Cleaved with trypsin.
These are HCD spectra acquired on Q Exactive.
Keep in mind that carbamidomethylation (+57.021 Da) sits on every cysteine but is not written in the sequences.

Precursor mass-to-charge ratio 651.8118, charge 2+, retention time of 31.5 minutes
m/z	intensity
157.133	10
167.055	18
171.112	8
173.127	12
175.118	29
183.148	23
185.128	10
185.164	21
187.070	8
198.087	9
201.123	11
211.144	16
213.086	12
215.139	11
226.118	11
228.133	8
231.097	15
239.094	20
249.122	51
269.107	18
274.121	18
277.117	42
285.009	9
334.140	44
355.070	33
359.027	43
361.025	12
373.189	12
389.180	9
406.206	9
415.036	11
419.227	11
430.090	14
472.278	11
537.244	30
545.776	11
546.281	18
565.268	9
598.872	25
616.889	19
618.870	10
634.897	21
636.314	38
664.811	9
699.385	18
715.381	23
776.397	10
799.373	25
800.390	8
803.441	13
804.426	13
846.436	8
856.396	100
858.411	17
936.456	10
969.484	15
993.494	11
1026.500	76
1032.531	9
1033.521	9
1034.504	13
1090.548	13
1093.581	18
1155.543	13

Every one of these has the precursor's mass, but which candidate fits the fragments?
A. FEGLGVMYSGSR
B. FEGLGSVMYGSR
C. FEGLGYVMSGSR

Option C. Matches (b and y ions) = 9 for A, 8 for B and 11 for C.

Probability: 0.99
Interpreted peaks: {"y8": 856.396, "y10": 1026.500, "a2": 249.122, "b3": 334.140, "b2": 277.117, "y6": 636.314, "y5": 537.244, "y1": 175.118, "y7": 799.373, "y9": 969.484, "y11": 1155.543, "y4": 406.206, "y4-NH3": 389.180, "internal GLG": 228.133}